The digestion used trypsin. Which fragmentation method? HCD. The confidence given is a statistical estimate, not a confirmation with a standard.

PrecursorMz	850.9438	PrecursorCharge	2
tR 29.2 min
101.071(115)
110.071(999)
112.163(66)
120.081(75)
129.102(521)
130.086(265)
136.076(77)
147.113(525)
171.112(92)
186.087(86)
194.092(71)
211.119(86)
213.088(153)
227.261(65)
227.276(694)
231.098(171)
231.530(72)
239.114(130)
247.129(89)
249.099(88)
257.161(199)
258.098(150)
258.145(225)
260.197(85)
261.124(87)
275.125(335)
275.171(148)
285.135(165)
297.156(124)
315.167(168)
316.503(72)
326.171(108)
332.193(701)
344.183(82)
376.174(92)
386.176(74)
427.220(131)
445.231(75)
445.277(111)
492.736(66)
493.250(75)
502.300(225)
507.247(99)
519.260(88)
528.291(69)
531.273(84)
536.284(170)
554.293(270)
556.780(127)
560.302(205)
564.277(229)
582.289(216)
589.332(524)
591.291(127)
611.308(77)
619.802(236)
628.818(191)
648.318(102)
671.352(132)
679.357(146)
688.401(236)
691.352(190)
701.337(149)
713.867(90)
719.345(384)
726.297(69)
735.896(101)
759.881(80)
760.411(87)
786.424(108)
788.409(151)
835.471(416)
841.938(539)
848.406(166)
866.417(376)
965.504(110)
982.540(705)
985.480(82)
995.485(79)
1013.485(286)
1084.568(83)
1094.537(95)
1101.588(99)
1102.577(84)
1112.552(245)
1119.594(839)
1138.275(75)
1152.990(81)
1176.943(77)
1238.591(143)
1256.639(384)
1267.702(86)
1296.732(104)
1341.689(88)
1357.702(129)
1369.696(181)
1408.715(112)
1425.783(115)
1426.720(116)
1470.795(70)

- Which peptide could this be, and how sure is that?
  * ETITHHFFVSGIGQK, probability 99%

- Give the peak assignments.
  110.071 = imm H | 1119.594 = y10 | 982.540 = y9 | 332.193 = y3 | 841.938 = p-H2O 2+ | 147.113 = y1 | 589.332 = y6 | 129.102 = y1-H2O | 835.471 = y8 | 719.345 = b6 | 866.417 = b7 | 275.125 = internal-HH | 1013.485 = b8 | 554.293 = a5 | 130.086 = y1-NH3 | 1112.552 = b9 | 619.802 = b11-H2O 2+ | 688.401 = y7 | 564.277 = b5-H2O | 502.300 = y5 | 258.145 = y2-NH3 | 582.289 = b5 | 560.302 = y10 2+ | 257.161 = y2-H2O | 691.352 = a6 | 1369.696 = b12 | 231.098 = b2 | 315.167 = y3-NH3 | 848.406 = b7-H2O | 285.135 = internal-HF | 213.088 = b2-H2O | 701.337 = b6-H2O | 275.171 = y2 | 679.357 = y12 2+ | 1238.591 = b11-H2O | 427.220 = b4-H2O | 239.114 = internal-TH | 1357.702 = y12 | 556.780 = b9 2+ | 591.291 = b10-H2O 2+ | 1426.720 = b13 | 101.071 = imm Q | 1408.715 = b13-H2O | 445.277 = y4 | 965.504 = y9-NH3 | 786.424 = y14 2+ | 326.171 = b3-H2O | 735.896 = y13 2+ | 1101.588 = y10-H2O | 507.247 = b8 2+ | 1094.537 = b9-H2O | 376.174 = internal-THH | 171.112 = internal-GI | 713.867 = b13 2+ | 247.129 = internal-HH-CO | 211.119 = internal-TH-CO | 186.087 = internal-GQ | 1102.577 = y10-NH3 | 531.273 = internal-HFFV | 344.183 = b3 | 995.485 = b8-H2O | 120.081 = imm F | 445.231 = b4 | 1470.795 = y13

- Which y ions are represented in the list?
  y1, y2, y3, y4, y5, y6, y7, y8, y9, y10, y12, y13 and y14.

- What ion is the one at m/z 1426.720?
  The peak at m/z 1426.720 belongs to b13, i.e. the first 13 residues (ETITHHFFVSGIG), charge 1+.

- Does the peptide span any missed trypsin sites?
  Zero missed sites.